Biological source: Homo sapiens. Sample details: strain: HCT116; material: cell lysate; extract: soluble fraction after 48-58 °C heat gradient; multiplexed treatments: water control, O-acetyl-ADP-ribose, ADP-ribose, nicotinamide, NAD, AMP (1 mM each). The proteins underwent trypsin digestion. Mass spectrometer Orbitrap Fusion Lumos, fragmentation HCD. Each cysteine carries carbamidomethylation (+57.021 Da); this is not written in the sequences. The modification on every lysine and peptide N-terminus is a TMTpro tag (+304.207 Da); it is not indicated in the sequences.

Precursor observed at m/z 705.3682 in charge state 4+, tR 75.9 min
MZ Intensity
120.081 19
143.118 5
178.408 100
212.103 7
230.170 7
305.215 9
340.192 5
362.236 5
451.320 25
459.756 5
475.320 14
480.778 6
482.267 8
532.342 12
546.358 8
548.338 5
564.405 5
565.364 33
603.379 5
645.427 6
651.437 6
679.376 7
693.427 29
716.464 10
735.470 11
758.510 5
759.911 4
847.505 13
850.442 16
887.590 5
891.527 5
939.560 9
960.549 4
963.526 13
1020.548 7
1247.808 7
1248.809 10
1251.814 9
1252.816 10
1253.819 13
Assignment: GIGM(+15.99)GNIGPAGMGM(+15.99)EGIGFGINK, probability 50% or GIGM(+15.99)GNIGPAGM(+15.99)GMEGIGFGINK, probability 50%
Protein: Heterogeneous nuclear ribonucleoprotein M (HNRNPM, P52272) | Organism: Homo sapiens | Observed mass: 2817.444 Da
Identified fragments, assuming the first:
451.320: y1
565.364: y2
735.470: y4
939.560: y6
362.236: b1
475.320: b2
532.342: b3
679.376: b4
850.442: b6
963.526: b7
1020.548: b8
548.338: y2-NH3
120.081: Imm-F
305.215: tag ion